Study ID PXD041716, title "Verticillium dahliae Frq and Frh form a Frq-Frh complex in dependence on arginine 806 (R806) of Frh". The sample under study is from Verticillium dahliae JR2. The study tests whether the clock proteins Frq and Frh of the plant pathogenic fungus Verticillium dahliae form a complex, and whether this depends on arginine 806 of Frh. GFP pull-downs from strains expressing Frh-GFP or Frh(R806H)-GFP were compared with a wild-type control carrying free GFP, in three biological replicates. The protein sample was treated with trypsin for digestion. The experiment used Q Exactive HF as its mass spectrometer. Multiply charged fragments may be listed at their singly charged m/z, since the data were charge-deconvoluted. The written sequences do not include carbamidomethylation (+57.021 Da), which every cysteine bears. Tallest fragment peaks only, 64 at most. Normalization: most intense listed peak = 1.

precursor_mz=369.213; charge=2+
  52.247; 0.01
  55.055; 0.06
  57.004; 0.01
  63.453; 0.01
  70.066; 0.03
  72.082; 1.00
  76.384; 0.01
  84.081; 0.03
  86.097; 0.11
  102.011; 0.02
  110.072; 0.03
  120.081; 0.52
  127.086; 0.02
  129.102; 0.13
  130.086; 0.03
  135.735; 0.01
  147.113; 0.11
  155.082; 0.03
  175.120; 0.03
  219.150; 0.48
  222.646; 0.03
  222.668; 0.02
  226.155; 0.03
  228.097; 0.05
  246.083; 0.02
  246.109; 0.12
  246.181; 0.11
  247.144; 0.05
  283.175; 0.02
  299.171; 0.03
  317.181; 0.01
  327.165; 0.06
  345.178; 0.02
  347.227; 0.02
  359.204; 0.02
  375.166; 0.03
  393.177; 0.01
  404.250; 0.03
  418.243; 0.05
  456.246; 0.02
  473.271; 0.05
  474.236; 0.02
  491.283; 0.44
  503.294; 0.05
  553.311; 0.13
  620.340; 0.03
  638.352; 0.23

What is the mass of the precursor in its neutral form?
Multiplying (m/z − 1.00728) by 2 gives a neutral mass of 736.411 Da.

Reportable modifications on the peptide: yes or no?
None to report.

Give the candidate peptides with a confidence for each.
VFSGTVK (99%)

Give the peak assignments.
- 147.11: y1
- 246.18: y2
- 347.23: y3
- 404.25: y4
- 491.28: y5
- 638.35: y6
- 247.14: b2
- 129.10: y1-18
- 130.09: y1-17
- 473.27: y5-18
- 620.34: y6-18
- 474.24: b5-18
- 219.15: a2
- 228.10: int. SGT-18
- 246.11: int. SGT
- 345.18: int. SGTV
- 393.18: int. FSGT
- 72.08: imm V
- 84.08: imm K-17
- 120.08: imm F

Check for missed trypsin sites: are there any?
Missed cleavages: none.